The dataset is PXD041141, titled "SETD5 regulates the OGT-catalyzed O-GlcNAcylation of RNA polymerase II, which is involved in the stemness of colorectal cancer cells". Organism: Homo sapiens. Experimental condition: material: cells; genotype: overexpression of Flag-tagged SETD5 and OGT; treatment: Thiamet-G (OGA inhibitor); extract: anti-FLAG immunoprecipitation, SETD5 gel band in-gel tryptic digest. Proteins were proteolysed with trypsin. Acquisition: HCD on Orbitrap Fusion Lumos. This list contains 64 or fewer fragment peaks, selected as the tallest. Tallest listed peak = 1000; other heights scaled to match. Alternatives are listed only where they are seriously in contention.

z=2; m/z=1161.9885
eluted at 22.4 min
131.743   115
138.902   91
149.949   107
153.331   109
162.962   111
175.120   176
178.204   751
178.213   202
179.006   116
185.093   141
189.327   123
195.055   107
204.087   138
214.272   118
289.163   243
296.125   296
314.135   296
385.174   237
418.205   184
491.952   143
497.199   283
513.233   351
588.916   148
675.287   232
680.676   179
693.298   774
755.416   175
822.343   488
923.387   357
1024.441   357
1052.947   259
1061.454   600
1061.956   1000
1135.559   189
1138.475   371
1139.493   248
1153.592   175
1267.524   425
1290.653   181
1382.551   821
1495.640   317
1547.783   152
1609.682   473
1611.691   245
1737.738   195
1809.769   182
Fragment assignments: 175.120 y1, 185.093 internal SP, 289.163 y2, 296.125 internal PSE-H2O, 314.135 internal PSE, 385.174 internal PSEA, 418.205 y3, 497.199 b5-H2O, 513.233 internal PSEAQ, 675.287 y5-H2O, 693.298 y5, 822.343 y6, 923.387 y7, 1024.441 y8, 1052.947 y18-NH3^2, 1061.454 y18^2, 1061.956 y18^2 M+1, 1138.475 y9, 1267.524 y10, 1382.551 y11, 1495.640 y12, 1609.682 y13, 1737.738 y14
Peptide: NSPSEAQNLDENTTEGW[Dioxidation]ENR (confidence 90%)
Mods: dioxidation on W17 | Chemical formula: C92H139N29O42 | Precursor mass error: -0.3 ppm | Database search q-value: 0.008 | Species: Homo sapiens | Order taken from the database: N1-S2, P3-A6, G16-W17